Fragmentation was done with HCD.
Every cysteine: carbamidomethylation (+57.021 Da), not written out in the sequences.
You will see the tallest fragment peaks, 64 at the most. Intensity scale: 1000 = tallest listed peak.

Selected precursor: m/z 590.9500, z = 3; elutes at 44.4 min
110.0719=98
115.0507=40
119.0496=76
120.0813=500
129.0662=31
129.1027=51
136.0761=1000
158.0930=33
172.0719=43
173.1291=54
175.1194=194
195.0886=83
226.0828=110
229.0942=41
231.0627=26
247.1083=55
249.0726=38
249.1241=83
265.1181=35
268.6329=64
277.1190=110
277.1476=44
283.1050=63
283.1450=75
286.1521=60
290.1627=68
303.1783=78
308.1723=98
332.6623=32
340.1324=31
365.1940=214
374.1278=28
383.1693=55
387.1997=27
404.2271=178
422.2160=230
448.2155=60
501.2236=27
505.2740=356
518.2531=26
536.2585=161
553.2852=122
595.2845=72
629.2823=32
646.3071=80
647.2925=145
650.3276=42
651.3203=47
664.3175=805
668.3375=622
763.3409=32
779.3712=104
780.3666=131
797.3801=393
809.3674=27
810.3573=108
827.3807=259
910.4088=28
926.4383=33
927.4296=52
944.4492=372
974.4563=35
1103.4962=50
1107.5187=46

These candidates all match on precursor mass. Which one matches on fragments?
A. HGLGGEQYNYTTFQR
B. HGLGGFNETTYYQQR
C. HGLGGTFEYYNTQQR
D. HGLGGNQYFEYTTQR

Pick D, HGLGGNQYFEYTTQR.

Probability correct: 90%
Annotated peaks:
- 110.0719: Imm-H
- 115.0507: internal GG
- 120.0813: Imm-F
- 136.0761: Imm-Y
- 158.0930: y1-17
- 172.0719: internal GN
- 175.1194: y1
- 195.0886: b2
- 229.0942: internal GGN
- 247.1083: internal YT-18
- 249.1241: internal FE-28
- 265.1181: internal YT
- 268.6329: b6(2+)
- 277.1190: internal FE
- 286.1521: y2-17
- 290.1627: b3-18
- 303.1783: y2
- 308.1723: b3
- 332.6623: b7(2+)
- 365.1940: b4
- 387.1997: y3-17
- 404.2271: y3
- 422.2160: b5
- 505.2740: y4
- 518.2531: b6-18
- 536.2585: b6
- 646.3071: b7-18
- 647.2925: b7-17
- 650.3276: y5-18
- 664.3175: b7
- 668.3375: y5
- 779.3712: y6-18
- 797.3801: y6
- 809.3674: b8-18
- 810.3573: b8-17
- 827.3807: b8
- 926.4383: y7-18
- 927.4296: y7-17
- 944.4492: y7
- 974.4563: b9
- 1103.4962: b10
- 1107.5187: y8